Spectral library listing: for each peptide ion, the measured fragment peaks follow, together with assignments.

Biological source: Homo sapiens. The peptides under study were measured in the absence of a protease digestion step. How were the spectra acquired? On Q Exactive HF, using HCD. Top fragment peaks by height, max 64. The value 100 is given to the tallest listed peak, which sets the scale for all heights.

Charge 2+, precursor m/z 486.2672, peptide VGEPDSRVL
70.030 (4)
70.066 (49) = imm P
72.082 (100) = imm V
74.061 (5)
84.046 (16) = imm E-18
84.082 (29)
86.098 (60) = imm L/I
87.057 (4)
88.041 (5) = imm D
101.072 (6)
102.056 (63) = imm E
104.072 (9)
110.073 (15)
112.088 (3) = imm R-17
115.088 (3)
116.072 (8)
120.082 (9)
122.082 (4)
129.104 (66) = a2
130.051 (4)
132.103 (17) = y1
136.077 (7)
143.119 (5)
154.051 (4)
154.088 (5)
157.099 (67) = b2
157.135 (9)
159.078 (7) = int. GE-28
171.078 (4)
181.099 (4)
185.130 (6)
187.073 (20) = int. GE
189.089 (13)
197.130 (5)
200.141 (4)
201.089 (4)
202.109 (5)
209.094 (8) = int. EP-18
213.089 (4) = int. PD
217.084 (9)
226.157 (4)
227.104 (4) = int. EP
258.147 (12) = a3
260.200 (3)
286.142 (14) = b3
302.110 (8)
343.698 (76) = y6^2
364.969 (5)
426.274 (7)
456.224 (4) = int. PDSR
462.751 (5)
467.893 (9)
468.870 (20)
474.308 (67) = y4
487.883 (90)
488.880 (28)
567.256 (4)
589.335 (23) = y5
643.393 (3)
686.389 (79) = y6
754.428 (7)
755.421 (4)
872.456 (18) = y8
883.471 (3)
Certainty: secure, 99%

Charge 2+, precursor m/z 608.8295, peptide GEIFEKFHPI
84.046 (4) = imm E-18
84.082 (20) = imm K-17
86.098 (82) = imm L/I
87.045 (5)
89.061 (11)
102.056 (5) = imm E
110.073 (11) = imm H
120.082 (17) = imm F
123.082 (3)
129.056 (8)
129.104 (30)
131.072 (3)
133.066 (15)
133.087 (14)
136.077 (4)
141.067 (11)
159.078 (16) = a2
167.057 (7)
177.114 (4)
183.151 (7)
187.073 (33) = b2
212.786 (11)
212.800 (10)
215.141 (4) = int. EI-28
221.086 (3)
225.045 (8)
229.157 (100) = y2
229.170 (3)
233.167 (8) = int. IF-28
239.097 (8)
240.137 (5)
243.136 (3) = int. EI
261.162 (3) = int. IF
272.163 (5) = a3
273.099 (4)
277.121 (6) = int. FE
285.138 (9) = int. FH
300.158 (16) = b3
302.112 (3)
348.206 (5) = y3-18
366.217 (12) = y3
413.233 (9) = int. KFH
459.253 (15) = y7^2
462.249 (5)
480.754 (5)
490.246 (4)
494.751 (4) = b8^2
513.285 (4) = y4
515.795 (10) = y8^2
534.274 (3) = b9-18^2
542.280 (12) = int. EKFH
552.285 (4) = int. FEKF
576.274 (3) = b5
592.292 (7)
641.383 (9) = y5
661.352 (8)
689.346 (15)
770.425 (14) = y6
802.432 (6)
833.426 (5) = b7-18
851.437 (5) = b7
917.499 (20) = y7
960.499 (8) = a8
988.495 (10) = b8
Certainty: secure, 99%